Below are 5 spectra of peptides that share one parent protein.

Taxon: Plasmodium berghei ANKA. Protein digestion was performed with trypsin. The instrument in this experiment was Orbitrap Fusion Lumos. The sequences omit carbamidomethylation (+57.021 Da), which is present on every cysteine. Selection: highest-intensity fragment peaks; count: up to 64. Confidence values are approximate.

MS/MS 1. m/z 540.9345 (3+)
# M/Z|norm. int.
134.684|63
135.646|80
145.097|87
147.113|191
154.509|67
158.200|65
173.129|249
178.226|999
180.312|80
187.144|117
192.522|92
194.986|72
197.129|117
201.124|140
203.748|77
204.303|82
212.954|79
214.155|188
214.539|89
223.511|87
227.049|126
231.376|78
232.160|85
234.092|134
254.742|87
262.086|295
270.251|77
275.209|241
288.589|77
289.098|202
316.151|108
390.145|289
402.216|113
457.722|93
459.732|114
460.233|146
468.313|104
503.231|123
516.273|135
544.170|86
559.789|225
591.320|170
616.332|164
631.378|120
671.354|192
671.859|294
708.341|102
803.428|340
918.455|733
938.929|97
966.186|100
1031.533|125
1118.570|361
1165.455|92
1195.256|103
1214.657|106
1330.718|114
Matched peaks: 147.113 y(1), 173.129 IS-CO internal, 201.124 IS internal, 234.092 a(2), 262.086 b(2), 275.209 y(2), 289.098 CQ internal, 316.151 SID internal, 390.145 b(3), 402.216 y(7)^2, 459.732 y(8)^2, 503.231 b(4), 516.273 y(9)^2, 559.789 y(10)^2, 616.332 y(11)^2, 631.378 y(5), 671.354 y(12)-H2O^2, 671.859 y(12)-H2O^2+i, 803.428 y(7), 918.455 y(8), 1031.533 y(9), 1118.570 y(10)
Likeliest peptide: TCQISIDGDNEIKK
How sure: 0.99
Other possibilities: none found

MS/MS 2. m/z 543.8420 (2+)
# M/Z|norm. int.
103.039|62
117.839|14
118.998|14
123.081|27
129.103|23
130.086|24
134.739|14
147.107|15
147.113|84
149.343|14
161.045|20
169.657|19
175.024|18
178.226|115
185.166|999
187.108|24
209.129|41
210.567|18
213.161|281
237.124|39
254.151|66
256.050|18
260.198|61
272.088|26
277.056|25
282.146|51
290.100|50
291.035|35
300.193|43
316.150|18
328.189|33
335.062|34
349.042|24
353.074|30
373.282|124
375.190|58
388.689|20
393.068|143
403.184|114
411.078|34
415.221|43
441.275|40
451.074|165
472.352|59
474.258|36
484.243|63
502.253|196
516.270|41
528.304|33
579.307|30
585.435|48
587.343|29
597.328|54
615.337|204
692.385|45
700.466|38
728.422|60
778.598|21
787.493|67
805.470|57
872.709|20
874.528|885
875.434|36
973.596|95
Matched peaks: 129.103 y(1)-H2O, 130.086 y(1)-NH3, 147.113 y(1), 185.166 a(2), 187.108 VS internal, 213.161 b(2), 260.198 y(2), 272.088 SSD-H2O internal, 290.100 SSD internal, 300.193 b(3), 316.150 SDI internal, 328.189 DIV internal, 373.282 y(3), 403.184 SSDI internal, 415.221 SDIV internal, 441.275 DIVL internal, 472.352 y(4), 474.258 a(5), 484.243 b(5)-H2O, 502.253 b(5), 585.435 y(5), 587.343 a(6), 597.328 b(6)-H2O, 615.337 b(6), 700.466 y(6), 787.493 y(7), 874.528 y(8), 973.596 y(9)
Likeliest peptide: LVSSDIVLIK
How sure: 0.99
Other possibilities: none found

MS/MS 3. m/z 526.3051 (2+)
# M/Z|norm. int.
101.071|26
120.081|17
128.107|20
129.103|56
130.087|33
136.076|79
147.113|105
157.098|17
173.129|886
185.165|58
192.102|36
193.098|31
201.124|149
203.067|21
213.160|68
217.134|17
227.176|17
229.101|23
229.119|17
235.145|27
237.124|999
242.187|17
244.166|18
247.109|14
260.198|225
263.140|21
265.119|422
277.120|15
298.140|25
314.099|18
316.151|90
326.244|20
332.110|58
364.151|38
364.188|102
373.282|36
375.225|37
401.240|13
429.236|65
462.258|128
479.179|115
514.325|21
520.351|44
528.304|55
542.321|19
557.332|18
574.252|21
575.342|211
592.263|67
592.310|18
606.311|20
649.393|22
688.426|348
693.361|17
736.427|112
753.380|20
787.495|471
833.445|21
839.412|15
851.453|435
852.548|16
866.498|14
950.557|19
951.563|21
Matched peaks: 129.103 y(1)-H2O, 130.087 y(1)-NH3, 136.076 Y immonium, 147.113 y(1), 185.165 VI-CO internal, 203.067 SD internal, 213.160 VI internal, 227.176 IL internal, 229.119 DL internal, 235.145 YV-CO internal, 237.124 a(2), 242.187 y(2)-H2O, 247.109 b(2)-H2O, 260.198 y(2), 263.140 YV internal, 265.119 b(2), 326.244 VIL internal, 364.188 b(3), 375.225 y(3), 429.236 ILSD internal, 462.258 y(4), 557.332 y(5)-H2O, 575.342 y(5), 688.426 y(6), 787.495 y(7), 950.557 y(8), 951.563 y(8)+i
Likeliest peptide: TYVILSDLK
How sure: 0.99
Other possibilities: none found
Probably co-isolated: SLDSEFILK (2+, m/z 526.29): 201.124 b(2), 316.151 b(3), 373.282 y(3), 520.351 y(4), 649.393 y(5), 736.427 y(6), 851.453 y(7)

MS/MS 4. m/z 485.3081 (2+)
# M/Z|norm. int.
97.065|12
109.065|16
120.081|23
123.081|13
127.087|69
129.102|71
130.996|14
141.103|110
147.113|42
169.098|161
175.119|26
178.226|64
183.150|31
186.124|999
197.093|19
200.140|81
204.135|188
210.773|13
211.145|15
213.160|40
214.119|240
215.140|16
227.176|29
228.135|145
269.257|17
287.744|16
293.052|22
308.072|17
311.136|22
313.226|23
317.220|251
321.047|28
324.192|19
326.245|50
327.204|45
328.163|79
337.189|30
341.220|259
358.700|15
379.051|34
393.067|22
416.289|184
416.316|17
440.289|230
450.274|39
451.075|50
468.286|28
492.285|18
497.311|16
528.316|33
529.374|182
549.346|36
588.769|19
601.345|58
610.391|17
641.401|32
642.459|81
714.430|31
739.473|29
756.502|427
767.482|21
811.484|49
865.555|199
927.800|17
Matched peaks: 129.102 y(1)-H2O, 147.113 y(1), 186.124 a(2), 197.093 b(2)-NH3, 204.135 y(2), 213.160 IV internal, 214.119 b(2), 227.176 II internal, 228.135 NI internal, 311.136 b(3)-NH3, 317.220 y(3), 326.245 IIV internal, 327.204 VNI internal, 328.163 b(3), 341.220 NII internal, 416.289 y(4), 440.289 VNII internal, 529.374 y(5), 642.459 y(6), 739.473 y(7)-NH3, 756.502 y(7)
Likeliest peptide: NVNIIVIGK
How sure: 0.99
Other possibilities: none found
Probably co-isolated: KANTLIPLQNALR (3+, m/z 484.63): 175.119 y(1), 200.140 b(2), 528.316 b(5), 601.345 y(5), 641.401 b(6), 714.430 y(6), 811.484 y(7)

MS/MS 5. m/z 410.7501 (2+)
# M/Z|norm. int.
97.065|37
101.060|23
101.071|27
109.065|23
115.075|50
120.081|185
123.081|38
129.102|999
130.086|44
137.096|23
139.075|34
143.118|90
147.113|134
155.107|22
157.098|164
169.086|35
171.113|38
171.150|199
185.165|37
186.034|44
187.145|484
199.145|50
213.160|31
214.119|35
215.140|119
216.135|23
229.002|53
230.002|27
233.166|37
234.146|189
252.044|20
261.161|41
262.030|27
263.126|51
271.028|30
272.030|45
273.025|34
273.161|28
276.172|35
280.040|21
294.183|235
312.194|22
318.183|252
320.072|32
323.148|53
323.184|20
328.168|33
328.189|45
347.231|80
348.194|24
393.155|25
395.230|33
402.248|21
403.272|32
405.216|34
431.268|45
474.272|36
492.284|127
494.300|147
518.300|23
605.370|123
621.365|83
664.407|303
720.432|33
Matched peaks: 120.081 F immonium, 129.102 a(2), 130.086 y(1)-NH3, 143.118 GI-CO internal, 147.113 y(1), 157.098 b(2), 171.113 GI internal, 214.119 b(3), 216.135 y(2)-H2O, 233.166 IF-CO internal, 234.146 y(2), 261.161 IF internal, 318.183 GIF internal, 347.231 y(3), 348.194 FLS internal, 431.268 GIFL internal, 474.272 b(5), 494.300 y(4), 664.407 y(6)
Likeliest peptide: GVGIFLSK
How sure: 0.99
Other possibilities: none found

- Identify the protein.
  Dynein heavy chain, putative (PBANKA_0214000, A0A509ADV1).